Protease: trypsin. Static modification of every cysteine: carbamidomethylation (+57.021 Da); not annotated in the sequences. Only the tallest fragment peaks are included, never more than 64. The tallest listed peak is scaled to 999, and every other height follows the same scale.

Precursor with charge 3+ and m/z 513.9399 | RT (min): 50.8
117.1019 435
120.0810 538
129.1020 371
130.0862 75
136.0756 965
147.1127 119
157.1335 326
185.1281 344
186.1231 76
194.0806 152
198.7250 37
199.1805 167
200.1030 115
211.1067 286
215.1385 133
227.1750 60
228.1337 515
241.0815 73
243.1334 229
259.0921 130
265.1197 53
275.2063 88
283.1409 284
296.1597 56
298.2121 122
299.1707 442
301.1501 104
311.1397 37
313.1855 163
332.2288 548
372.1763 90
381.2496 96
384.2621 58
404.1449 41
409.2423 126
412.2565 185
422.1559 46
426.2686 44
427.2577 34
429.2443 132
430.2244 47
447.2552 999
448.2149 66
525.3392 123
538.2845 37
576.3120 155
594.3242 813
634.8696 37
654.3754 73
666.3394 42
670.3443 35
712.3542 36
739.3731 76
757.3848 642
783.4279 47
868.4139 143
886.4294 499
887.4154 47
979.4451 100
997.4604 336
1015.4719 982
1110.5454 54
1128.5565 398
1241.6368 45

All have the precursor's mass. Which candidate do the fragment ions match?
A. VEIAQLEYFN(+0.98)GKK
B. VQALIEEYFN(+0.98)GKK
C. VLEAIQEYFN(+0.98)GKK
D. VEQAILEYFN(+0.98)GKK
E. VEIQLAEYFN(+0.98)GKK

Final answer: B, VQALIEEYFN(+0.98)GKK. Tally of matched b and y ions: 9 for A, 16 for B, 9 for C, 9 for D and 9 for E.

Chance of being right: 99%
Assigned peaks: 447.2552 -> y4, 1015.4719 -> y8, 136.0756 -> immonium Y, 594.3242 -> y5, 757.3848 -> y6, 332.2288 -> y3, 120.0810 -> immonium F, 228.1337 -> b2, 886.4294 -> y7, 299.1707 -> b3, 1128.5565 -> y9, 129.1020 -> y1-H2O, 185.1281 -> int. AL, 997.4604 -> y8-H2O, 157.1335 -> int. AL-CO, 211.1067 -> b2-NH3, 243.1334 -> int. IE, 412.2565 -> b4, 199.1805 -> int. LI-CO, 313.1855 -> int. QAL, 868.4139 -> y7-H2O, 215.1385 -> int. IE-CO, 429.2443 -> y4-H2O, 259.0921 -> int. EE, 525.3392 -> b5, 298.2121 -> int. ALI, 147.1127 -> y1, 200.1030 -> int. QA, 301.1501 -> int. N(+0.98)GK, 372.1763 -> int. IEE, 275.2063 -> y2, 186.1231 -> int. GK, 130.0862 -> y1-NH3, 241.0815 -> int. EE-H2O, 654.3754 -> b6, 448.2149 -> int. FN(+0.98)GK, 227.1750 -> int. LI, 384.2621 -> a4, 1110.5454 -> y9-H2O, 430.2244 -> y4-NH3, 783.4279 -> b7, 422.1559 -> int. EEY, 1241.6368 -> y10, 426.2686 -> int. QALI, 404.1449 -> int. EEY-H2O, 311.1397 -> int. YF, 712.3542 -> y12-NH3++, 427.2577 -> int. ALIE